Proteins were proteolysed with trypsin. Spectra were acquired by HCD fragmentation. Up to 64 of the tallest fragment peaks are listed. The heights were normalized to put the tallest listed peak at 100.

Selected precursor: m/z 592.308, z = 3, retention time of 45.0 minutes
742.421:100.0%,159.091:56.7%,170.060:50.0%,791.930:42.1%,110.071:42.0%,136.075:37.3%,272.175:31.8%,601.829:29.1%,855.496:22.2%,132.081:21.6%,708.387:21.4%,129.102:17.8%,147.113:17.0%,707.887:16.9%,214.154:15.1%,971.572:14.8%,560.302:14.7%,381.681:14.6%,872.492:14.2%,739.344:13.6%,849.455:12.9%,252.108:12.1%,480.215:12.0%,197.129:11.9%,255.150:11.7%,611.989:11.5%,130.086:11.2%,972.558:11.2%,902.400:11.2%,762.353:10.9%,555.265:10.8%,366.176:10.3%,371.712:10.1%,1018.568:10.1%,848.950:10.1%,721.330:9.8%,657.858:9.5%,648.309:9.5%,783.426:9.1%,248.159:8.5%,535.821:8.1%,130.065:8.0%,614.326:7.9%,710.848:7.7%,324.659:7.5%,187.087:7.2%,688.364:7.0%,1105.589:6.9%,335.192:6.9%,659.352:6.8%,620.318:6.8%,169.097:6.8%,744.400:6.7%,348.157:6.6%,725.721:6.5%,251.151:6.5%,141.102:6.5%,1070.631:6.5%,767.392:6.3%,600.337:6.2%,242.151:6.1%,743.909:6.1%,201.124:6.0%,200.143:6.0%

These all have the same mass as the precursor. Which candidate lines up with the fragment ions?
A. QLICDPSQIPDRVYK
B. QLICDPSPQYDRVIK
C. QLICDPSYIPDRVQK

C, QLICDPSYIPDRVQK. Number of matched b and y ions: 8 for A, 8 for B and 11 for C.

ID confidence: firm
Ions assigned: 129.102 (y1-H2O), 130.086 (y1-NH3), 136.075 (imm Y), 147.113 (y1), 214.154 (a2), 242.151 (b2), 348.157 (internal PSY), 371.712 (y6^2), 555.265 (b5-H2O), 601.829 (y10^2), 659.352 (y11^2), 710.848 (y12^2), 739.344 (b7-H2O), 742.421 (y6), 767.392 (y13^2), 855.496 (y7), 902.400 (b8-H2O), 1018.568 (y8), 1105.589 (y9)